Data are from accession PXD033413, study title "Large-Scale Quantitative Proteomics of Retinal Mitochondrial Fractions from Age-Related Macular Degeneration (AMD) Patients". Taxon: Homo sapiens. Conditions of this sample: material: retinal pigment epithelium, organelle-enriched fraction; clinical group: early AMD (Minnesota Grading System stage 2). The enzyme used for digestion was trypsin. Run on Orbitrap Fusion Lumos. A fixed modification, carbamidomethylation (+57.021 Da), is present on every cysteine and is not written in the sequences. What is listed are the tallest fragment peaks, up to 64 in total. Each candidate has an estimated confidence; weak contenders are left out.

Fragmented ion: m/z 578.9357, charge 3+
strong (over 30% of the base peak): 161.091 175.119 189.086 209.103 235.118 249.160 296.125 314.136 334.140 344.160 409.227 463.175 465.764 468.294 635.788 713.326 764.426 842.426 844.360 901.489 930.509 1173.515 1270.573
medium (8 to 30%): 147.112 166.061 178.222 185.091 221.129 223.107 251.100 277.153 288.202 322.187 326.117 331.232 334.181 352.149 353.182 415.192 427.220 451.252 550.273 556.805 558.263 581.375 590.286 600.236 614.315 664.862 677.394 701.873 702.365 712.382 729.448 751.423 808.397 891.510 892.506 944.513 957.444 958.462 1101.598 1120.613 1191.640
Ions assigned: 326.12 [y2], 463.18 [y3], 600.24 [y4], 713.33 [y5], 844.36 [y6], 957.44 [y7], 1173.52 [y9], 1270.57 [y10], 635.79 [y10++], 189.09 [b2], 352.15 [b3], 334.14 [b3-H2O], 161.09 [a2], 296.13 [int(PSE-H2O)], 314.14 [int(PSE)], 427.22 [int(LPSE)], 558.26 [int(PSEIM)]
Call: TSYLPSEIMLHHCF - very strong, 99%
Monoisotopic mass: 1733.7905 Da | Precursor error: -3.0 ppm | Intensity explained: 33% | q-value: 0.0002 | Protein match: Inward rectifier potassium channel 13 (KCNJ13, O60928) | Neutral mass: 1733.785 Da | Peptide ends: one end was not made by the enzyme